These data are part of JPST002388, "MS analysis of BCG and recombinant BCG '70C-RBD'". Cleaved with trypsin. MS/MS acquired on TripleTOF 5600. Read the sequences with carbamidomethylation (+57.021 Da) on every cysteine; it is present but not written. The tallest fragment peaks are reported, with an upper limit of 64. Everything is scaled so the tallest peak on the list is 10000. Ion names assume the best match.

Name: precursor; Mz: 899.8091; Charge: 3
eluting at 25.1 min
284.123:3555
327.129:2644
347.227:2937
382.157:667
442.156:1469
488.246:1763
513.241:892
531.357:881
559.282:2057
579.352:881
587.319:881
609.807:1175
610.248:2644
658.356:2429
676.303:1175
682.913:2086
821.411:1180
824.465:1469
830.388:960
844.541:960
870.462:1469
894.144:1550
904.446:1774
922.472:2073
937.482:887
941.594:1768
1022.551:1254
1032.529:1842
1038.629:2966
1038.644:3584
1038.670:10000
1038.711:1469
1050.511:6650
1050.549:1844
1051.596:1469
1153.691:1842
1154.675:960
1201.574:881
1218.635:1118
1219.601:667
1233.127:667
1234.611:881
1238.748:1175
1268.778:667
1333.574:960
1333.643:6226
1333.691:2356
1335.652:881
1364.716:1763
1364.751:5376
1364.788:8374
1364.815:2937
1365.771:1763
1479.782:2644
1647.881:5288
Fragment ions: 347.227 -> y3 +LSK | 531.357 -> y5 +AI | 844.541 -> y8 +TIV | 941.594 -> y9 +P | 1038.644 -> y10 +P | 1153.691 -> y11 +D | 1364.788 -> y13 +PN | 1479.782 -> y14 +D | 1647.881 -> y16 +PA | 824.465 -> y16(2+) | 559.282 -> b6 | 658.356 -> b7 +V | 821.411 -> b8 +Y | 922.472 -> b9 +T | 1050.511 -> b10 +Q | 1218.635 -> b12 +PA | 1333.643 -> b13 +D | 904.446 -> b9-H2O | 1032.529 -> b10-H2O | 1201.574 -> b12-NH3 | 894.144 -> prec-NH3(3+) | 284.123 -> int. PAD | 327.129 -> int. DPN | 442.156 -> int. DPND | 488.246 -> int. PYGGI | 587.319 -> int. PYGGIV
Top hit: APYGGIVYTQPADPNDPPTIVAILSK (near certain)
Calculated mass: 2696.4061 Da
Mass error: -0.2 ppm
Bonds covered: 13 of 25
Precursor neutral mass: 2696.405 Da
Order not fixed by the main ion series: A1-I6, P11-A12, P14-N15, T19-V21, A22-I23, L24-K26